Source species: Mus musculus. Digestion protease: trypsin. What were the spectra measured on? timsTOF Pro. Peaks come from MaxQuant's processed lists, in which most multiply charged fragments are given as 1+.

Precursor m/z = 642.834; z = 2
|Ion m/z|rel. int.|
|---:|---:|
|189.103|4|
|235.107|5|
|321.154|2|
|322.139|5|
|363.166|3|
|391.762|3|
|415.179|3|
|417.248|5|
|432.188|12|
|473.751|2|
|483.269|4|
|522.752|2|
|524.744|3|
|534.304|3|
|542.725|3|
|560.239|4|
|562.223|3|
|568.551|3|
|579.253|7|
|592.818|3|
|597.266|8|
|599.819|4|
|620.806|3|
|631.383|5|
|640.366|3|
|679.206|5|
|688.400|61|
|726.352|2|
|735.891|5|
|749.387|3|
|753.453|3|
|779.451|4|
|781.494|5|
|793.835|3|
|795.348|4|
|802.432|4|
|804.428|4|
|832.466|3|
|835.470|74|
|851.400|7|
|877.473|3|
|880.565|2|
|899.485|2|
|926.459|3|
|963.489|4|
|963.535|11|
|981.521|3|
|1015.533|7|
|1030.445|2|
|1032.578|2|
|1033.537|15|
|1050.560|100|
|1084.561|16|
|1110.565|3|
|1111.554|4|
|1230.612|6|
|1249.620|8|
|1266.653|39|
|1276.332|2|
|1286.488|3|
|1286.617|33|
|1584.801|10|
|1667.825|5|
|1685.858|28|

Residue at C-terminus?
Residue: arginine (R).

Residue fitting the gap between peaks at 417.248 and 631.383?
Here the gap is 214.135, a match for lysine (K) with hydroxyisobutyrylation with its residue mass of 214.132.

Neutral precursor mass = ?
Result 1283.653 Da; calc: (m/z − 1.00728) × 2.

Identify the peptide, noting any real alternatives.
#1 SFSQFGK(+86.04)LER	probable, 90%

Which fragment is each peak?
417.248 -> y3 +LER, 631.383 -> y4 +K(+86.04), 688.400 -> y5 +G, 835.470 -> y6 +F, 963.535 -> y7 +Q, 1050.560 -> y8 +S, 235.107 -> b2 +SF, 322.139 -> b3 +S, 597.266 -> b5 +QF, 981.521 -> b8 +GK(+86.04)L, 1110.565 -> b9 +E, 473.751 -> y7-NH3²⁺, 1033.537 -> y8-NH3, 432.188 -> b4-H2O, 579.253 -> b5-H2O, 851.400 -> b7-NH3, 963.489 -> b8-H2O, 363.166 -> internal FSQ